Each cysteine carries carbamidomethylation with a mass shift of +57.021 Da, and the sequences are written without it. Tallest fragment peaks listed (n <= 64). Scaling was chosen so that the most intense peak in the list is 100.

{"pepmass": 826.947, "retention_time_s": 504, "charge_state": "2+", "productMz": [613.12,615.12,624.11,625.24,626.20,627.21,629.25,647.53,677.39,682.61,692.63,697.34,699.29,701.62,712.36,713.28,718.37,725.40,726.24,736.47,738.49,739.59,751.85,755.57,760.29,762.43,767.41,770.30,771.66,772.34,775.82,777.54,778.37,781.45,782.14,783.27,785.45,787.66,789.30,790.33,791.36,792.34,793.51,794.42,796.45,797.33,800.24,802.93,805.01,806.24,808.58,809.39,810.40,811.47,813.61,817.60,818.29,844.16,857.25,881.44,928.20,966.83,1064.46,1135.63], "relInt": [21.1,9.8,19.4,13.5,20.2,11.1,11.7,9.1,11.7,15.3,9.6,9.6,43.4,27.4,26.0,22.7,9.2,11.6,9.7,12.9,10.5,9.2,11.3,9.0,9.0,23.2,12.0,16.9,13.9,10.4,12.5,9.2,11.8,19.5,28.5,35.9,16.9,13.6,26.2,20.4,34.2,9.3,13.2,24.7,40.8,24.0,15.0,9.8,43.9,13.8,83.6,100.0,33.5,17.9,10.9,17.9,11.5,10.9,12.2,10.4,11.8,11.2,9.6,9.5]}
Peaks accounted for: 647.53 (y5), 760.29 (y6), 725.40 (b6), 796.45 (b7), 1135.63 (b10), 778.37 (b7-H2O), 697.34 (a6), 797.33 (b7 iso1)
Top candidate: LHHSHIAPLENKEK
ID confidence: highly likely
Modified residues: none
Bonds covered: 5 of 13
From protein: Protein TMEPAI (Pmepa1, Q9D7R2)
Precursor neutral mass: 1651.879 Da

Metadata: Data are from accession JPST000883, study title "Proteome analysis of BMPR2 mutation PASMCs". The biological source of the sample is Mus musculus. Recorded for this sample: material: pulmonary artery smooth muscle cells; treatment: hypoxia. Protease for the digest: trypsin. The instrument was Orbitrap Fusion ETD. Low-resolution MS/MS; allow 0.5 m/z on fragment masses.